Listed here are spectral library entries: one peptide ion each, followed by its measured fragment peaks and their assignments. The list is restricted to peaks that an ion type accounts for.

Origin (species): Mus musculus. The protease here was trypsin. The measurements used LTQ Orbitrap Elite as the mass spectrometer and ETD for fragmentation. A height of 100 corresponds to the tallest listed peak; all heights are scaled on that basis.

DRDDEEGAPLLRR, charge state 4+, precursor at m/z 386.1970
```
159.100   62 "z1"
175.119   3 "y1"
214.646   3 "z3^2+"
271.189   6 "z4^2+"
289.162   48 "c2"
315.201   15 "z2"
355.233   33 "z6^2+"
383.743   21 "z7^2+"
404.188   35 "c3"
428.285   21 "z3"
448.265   71 "z8^2+"
470.913   7 "z12^3+"
471.244   8 "z12^3+ isotope"
519.215   40 "c4"
541.369   6 "z4"
558.251   26 "c10^2+"
570.300   28 "z10^2+"
614.791   13 "c11^2+"
627.812   36 "z11^2+"
648.258   63 "c5"
692.843   100 "c12^2+"
705.858   4 "z12^2+"
709.460   6 "z6"
710.467   13 "z6+H"
777.299   22 "c6"
834.320   29 "c7"
895.522   5 "z8"
896.530   26 "z8+H"
1002.407   7 "c9"
1025.571   16 "z9+H"
1139.587   4 "z10"
1140.598   15 "z10+H"
1155.606   3 "y10"
1228.581   9 "c11"
1254.620   4 "z11"
1255.624   18 "z11+H"
1384.689   6 "c12"
```
Probability: 0.99

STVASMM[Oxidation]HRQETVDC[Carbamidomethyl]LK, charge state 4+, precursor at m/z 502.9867
```
147.113   16 "y1"
244.178   23 "z2"
305.183   36 "c3"
376.218   21 "c4"
463.252   84 "c5"
517.748   46 "c9^2+"
519.236   77 "z4"
566.780   95 "z9^2+"
581.777   81 "c10^2+"
594.288   39 "c6"
618.304   23 "z5"
635.312   39 "z10^2+"
635.964   33 "z16^3+"
646.294   99 "c11^2+"
696.817   26 "c12^2+"
708.828   33 "z11^2+"
709.331   39 "z11^2+ isotope"
719.351   100 "z6"
741.327   20 "c7"
774.348   64 "z12^2+"
803.868   62 "c14^2+"
817.860   25 "z13^2+"
848.395   55 "z7"
853.381   24 "z14^2+"
853.884   31 "z14^2+ isotope"
864.413   23 "y7"
878.388   78 "c8"
883.890   25 "c15^2+"
902.914   19 "z15^2+"
940.432   35 "c16^2+"
940.929   49 "c16^2+ isotope"
1133.561   36 "z9+H"
1548.695   23 "z12+H"
```
Probability: 0.98

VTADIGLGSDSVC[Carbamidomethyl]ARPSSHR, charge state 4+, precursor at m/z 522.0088
```
159.100   75 "z1"
218.150   29 "c2"
289.187   70 "c3"
296.159   85 "z2"
362.192   88 "z6^2+"
383.190   43 "z3"
397.711   16 "z7^2+"
404.214   12 "c4"
470.223   42 "z4"
517.298   46 "c5"
527.259   35 "z9^2+"
570.776   100 "z10^2+"
574.319   76 "c6"
628.289   44 "z11^2+"
657.312   23 "z19^3+"
671.806   57 "z12^2+"
700.312   39 "z13^2+"
700.818   40 "z13^2+ isotope"
724.384   32 "z6+H"
744.425   49 "c8"
756.858   60 "z14^2+"
757.360   63 "z14^2+ isotope"
785.371   36 "z15^2+"
785.871   38 "z15^2+ isotope"
808.907   31 "c16^2+"
809.407   40 "c16^2+ isotope"
831.458   41 "c9"
841.912   11 "z16^2+"
852.423   35 "c17^2+"
895.938   58 "c18^2+"
896.439   74 "c18^2+ isotope"
899.424   56 "z17^2+"
899.925   68 "z17^2+ isotope"
934.943   28 "z18^2+"
935.446   40 "z18^2+ isotope"
946.484   90 "c10"
964.471   67 "c19^2+"
964.969   88 "c19^2+ isotope"
1132.588   21 "c12"
1141.553   37 "z10+H"
1256.576   19 "z11+H"
1292.622   11 "c13"
1343.607   21 "z12+H"
1363.654   49 "c14"
1400.638   16 "z13+H"
1513.717   23 "z14+H"
1514.714   23 "z14+H isotope"
1570.735   13 "z15+H"
1798.859   19 "z17+H"
1869.890   12 "z18+H"
```
Probability: 0.99

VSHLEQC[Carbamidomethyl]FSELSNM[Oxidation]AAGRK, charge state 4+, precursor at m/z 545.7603
```
131.094   13 "z1"
204.134   29 "c2"
287.195   17 "z2"
341.193   100 "c3"
417.705   9 "z8^2+"
454.275   11 "c4"
474.246   84 "z9^2+"
486.292   10 "z5"
538.767   78 "z10^2+"
582.283   50 "z11^2+"
583.319   55 "c5"
633.324   14 "z6"
655.820   16 "z12^2+"
688.984   9 "z18^3+"
774.861   16 "c13^2+"
799.866   55 "z14^2+"
848.380   8 "c14^2+"
864.385   11 "z15^2+"
920.925   99 "z16^2+"
947.930   16 "c17^2+"
989.449   38 "z17^2+"
989.956   61 "z17^2+ isotope"
1018.477   34 "c8"
1025.978   60 "c18^2+"
1105.512   64 "c9"
1164.566   17 "z11+H"
1234.554   49 "c10"
1347.631   8 "c11"
1841.863   21 "z16+H"
1978.900   10 "z17+H"
```
Probability: 0.99

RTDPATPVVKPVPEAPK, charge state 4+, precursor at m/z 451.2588
```
131.094   18 "z1"
147.113   10 "y1"
275.182   39 "c2"
299.184   56 "z3"
425.250   100 "z8^2+"
428.227   41 "z4"
477.771   17 "c9^2+"
487.263   33 "c4"
524.324   8 "z10^2+"
558.300   81 "c5"
623.371   62 "z12^2+"
658.881   32 "z13^2+"
688.407   33 "c13^2+"
752.924   47 "c14^2+"
756.406   11 "c7"
764.933   20 "z15^2+"
765.433   27 "z15^2+ isotope"
836.958   33 "c16^2+"
837.464   43 "c16^2+ isotope"
849.499   25 "z8"
850.507   36 "z8+H"
948.562   7 "z9"
954.540   72 "c9"
1245.754   9 "z12"
1246.743   25 "z12+H"
```
Probability: 0.99